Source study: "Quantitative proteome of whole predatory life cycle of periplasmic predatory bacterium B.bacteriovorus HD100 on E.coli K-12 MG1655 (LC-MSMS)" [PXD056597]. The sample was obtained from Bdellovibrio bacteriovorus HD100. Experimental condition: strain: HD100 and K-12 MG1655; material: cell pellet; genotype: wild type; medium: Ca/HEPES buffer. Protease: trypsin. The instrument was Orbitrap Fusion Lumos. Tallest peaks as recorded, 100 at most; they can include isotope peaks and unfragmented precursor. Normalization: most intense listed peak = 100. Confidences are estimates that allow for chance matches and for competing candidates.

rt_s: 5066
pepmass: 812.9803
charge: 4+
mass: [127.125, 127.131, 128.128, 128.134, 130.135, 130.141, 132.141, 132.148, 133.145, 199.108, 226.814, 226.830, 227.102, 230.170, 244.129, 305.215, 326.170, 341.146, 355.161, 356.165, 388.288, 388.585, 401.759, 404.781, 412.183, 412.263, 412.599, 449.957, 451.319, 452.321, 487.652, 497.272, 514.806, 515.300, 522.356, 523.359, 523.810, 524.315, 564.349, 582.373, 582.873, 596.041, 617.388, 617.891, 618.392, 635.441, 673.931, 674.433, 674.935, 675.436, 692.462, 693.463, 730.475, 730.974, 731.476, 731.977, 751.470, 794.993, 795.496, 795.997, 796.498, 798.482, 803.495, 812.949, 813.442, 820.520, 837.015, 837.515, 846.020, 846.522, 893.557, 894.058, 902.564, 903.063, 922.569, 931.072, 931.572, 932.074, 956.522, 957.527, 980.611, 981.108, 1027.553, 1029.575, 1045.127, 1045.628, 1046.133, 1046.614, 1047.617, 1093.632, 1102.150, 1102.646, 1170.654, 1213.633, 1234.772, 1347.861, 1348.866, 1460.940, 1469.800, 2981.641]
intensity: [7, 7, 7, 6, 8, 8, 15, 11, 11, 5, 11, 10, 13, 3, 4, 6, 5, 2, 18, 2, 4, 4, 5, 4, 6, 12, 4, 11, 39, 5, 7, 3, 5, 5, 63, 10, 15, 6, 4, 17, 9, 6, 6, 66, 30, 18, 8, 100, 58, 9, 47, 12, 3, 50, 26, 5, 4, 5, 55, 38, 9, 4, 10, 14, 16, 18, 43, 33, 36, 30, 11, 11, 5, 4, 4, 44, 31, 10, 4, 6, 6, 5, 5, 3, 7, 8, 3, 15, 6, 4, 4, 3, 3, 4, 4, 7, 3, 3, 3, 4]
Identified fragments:
y1 +K(+304.21)	451.319
y2 +A	522.356
y3 +L	635.441
y4 +G	692.462
y5 +Q	820.520
y7 +PE	1046.614
y7^2	523.810
b2^2 +(+304.21)-K(+304.21)A	404.781
b5^2 +LNQ	582.373
b6 +A	1234.772
b6^2	617.891
b7 +I	1347.861
b7^2	674.433
b8 +I	1460.940
b8^2	730.974
b9^2 +E	795.496
b10^2 +T	846.020
b11^2 +L	902.564
b12^2 +G	931.072
b13^2 +V	980.611
b14^2 +E	1045.127
b15^2 +N	1102.150
y5-NH3	803.495
y7-H2O^2	514.806
y7-NH3^2	515.300
b10-H2O^2	837.015
b11-H2O^2	893.557
b15-NH3^2	1093.632
internal-PE-CO	199.108
internal-PE	227.102
internal-ENP	341.146
internal-PEQ	355.161
internal-PEQG	412.183
intact tag	305.215
reporter	127.125
reporter	127.131
reporter	128.128
reporter	128.134
reporter	130.135
reporter	130.141
reporter	132.141
reporter	132.148
reporter	133.145
internal-PEQ isotope	356.165
y1 isotope	452.321
y2 isotope	523.359
y7^2 isotope	524.315
b5^2 isotope	582.873
b6^2 isotope	618.392
b7^2 isotope	674.935
b7^2 2nd isotope	675.436
y4 isotope	693.463
b8^2 isotope	731.476
b8^2 2nd isotope	731.977
b9^2 isotope	795.997
b9^2 2nd isotope	796.498
b10-H2O^2 isotope	837.515
b10^2 isotope	846.522
b11-H2O^2 isotope	894.058
b11^2 isotope	903.063
b12^2 isotope	931.572
b12^2 2nd isotope	932.074
b13^2 isotope	981.108
b14^2 isotope	1045.628
b14^2 2nd isotope	1046.133
y7 isotope	1047.617
b15^2 isotope	1102.646
b7 isotope	1348.866
Proposed sequence: (+304.21)-K(+304.21)ALNQAIIETLGVENPEQGLAK(+304.21)
Confidence: 0.99
Alternative assignments: none
Modifications: a TMTpro tag on the N-terminus, a TMTpro tag on K1 and a TMTpro tag on K22
Formula: C126[13C]21H249N31[15N]6O43
Mass error: -1.3 ppm
Intensity explained: 86%
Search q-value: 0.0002
Measured neutral mass: 3247.892 Da
Order taken from the database: K1-A2, L3-Q5, P16-E17